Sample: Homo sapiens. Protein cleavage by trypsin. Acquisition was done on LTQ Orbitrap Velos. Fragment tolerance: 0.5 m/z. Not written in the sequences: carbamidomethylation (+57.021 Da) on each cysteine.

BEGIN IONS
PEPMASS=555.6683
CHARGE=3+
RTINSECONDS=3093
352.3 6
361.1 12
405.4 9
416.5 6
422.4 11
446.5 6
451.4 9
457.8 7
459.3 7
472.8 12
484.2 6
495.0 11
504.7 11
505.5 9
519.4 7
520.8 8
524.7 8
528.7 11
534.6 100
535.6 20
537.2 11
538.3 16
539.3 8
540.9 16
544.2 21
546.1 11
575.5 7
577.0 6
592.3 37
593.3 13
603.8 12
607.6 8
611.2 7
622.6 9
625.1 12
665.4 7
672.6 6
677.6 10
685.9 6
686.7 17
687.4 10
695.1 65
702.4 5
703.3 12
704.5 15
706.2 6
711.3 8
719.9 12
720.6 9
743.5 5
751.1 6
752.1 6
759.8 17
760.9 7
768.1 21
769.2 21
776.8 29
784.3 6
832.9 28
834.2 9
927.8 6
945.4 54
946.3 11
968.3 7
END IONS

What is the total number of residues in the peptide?
14 residues in total.

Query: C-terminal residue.
Lysine (K)

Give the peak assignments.
361.1 (y6^2), 405.4 (y3-NH3), 422.4 (y3), 528.7 (b9-H2O^2), 592.3 (y5), 593.3 (y5+i), 622.6 (b11^2), 695.1 (y12^2), 704.5 (b6), 720.6 (y6), 776.8 (y13^2)

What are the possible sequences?
LYGRLTQIKGLFQK
Confidence: 0.99

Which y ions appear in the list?
y3, y5, y6, y12 and y13.

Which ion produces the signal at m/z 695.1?
m/z: 695.1 | Ion: y12^2 | Description: the last 12 residues (GRLTQIKGLFQK), charge 2+